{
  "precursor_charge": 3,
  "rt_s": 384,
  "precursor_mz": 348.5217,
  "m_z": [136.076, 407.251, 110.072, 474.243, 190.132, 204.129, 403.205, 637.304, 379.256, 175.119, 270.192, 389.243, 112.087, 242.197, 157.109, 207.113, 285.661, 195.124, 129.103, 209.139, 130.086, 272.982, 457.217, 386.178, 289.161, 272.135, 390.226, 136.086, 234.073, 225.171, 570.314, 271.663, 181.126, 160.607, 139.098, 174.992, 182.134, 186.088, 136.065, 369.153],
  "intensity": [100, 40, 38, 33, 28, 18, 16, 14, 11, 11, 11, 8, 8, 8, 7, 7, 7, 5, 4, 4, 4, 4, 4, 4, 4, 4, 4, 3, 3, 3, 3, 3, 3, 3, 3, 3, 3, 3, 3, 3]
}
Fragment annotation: {"175.119": "y1 +R", "289.161": "y2 +N", "403.205": "y3 +N", "474.243": "y4 +A", "637.304": "y5 +Y", "270.192": "b2 +RL", "407.251": "b3 +H", "204.129": "b3(2+)", "570.314": "b4 +Y", "285.661": "b4(2+)", "157.109": "y1-H2O", "272.135": "y2-NH3", "386.178": "y3-NH3", "457.217": "y4-NH3", "389.243": "b3-H2O", "390.226": "b3-NH3", "195.124": "b3-H2O(2+)", "242.197": "a2", "379.256": "a3", "186.088": "AN internal", "110.072": "Imm-H", "112.087": "Imm-R-NH3", "136.076": "Imm-Y"}
Top candidate: RLHYANNR
Confidence in the match: 99%
PTMs: none | Chemical formula: C44H70N18O12 | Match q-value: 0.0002 | Precursor neutral mass: 1042.543 Da

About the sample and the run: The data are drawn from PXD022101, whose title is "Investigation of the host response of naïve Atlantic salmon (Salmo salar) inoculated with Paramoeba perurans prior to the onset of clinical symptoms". Origin (species): Salmo salar. The sample: material: blood serum. The protease used was trypsin. The fragmentation method was HCD, and the measurements were made on Q Exactive.